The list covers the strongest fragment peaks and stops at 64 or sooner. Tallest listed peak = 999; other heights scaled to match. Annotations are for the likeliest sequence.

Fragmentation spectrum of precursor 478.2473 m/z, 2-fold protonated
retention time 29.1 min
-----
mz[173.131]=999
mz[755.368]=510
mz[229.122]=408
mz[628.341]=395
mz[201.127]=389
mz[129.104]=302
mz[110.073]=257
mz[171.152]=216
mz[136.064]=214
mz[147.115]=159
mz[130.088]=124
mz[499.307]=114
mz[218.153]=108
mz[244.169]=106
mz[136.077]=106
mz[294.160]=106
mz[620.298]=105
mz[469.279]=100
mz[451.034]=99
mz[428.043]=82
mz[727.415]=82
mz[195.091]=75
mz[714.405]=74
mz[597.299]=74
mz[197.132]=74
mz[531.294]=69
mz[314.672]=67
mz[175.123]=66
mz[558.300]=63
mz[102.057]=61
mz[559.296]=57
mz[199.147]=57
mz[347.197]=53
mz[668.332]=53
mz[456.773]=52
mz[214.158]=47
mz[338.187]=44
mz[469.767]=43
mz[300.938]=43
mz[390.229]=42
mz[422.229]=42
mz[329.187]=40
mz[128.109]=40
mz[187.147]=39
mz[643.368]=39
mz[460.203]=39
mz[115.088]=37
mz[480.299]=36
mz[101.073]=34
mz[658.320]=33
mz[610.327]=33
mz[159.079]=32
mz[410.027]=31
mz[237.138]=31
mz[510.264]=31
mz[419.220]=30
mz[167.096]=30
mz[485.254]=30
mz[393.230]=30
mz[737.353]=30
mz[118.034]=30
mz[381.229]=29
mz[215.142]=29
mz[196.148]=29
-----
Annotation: {"147.115": "y1", "218.153": "y2", "347.197": "y3", "510.264": "y4", "597.299": "y5", "668.332": "y6", "755.368": "y7", "201.127": "b2", "129.104": "y1-H2O", "130.088": "y1-NH3", "329.187": "y3-H2O", "737.353": "y7-H2O", "173.131": "a2", "102.057": "imm E", "136.077": "imm Y"}
Peptide call: SISASYEAK
Confidence: very high
PTMs: none; Formula: C41H66N10O16; Mass error: +14.9 ppm; Intensity explained: 44%; Bond coverage: 7 of 8; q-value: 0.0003; Taxon: Brochothrix thermosphacta

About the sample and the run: Sample details: material: bacterial cells; medium: meat simulation medium; time: exponential growth phase. Digested with trypsin. The spectra come from Q Exactive HF-X, and fragmentation was by HCD.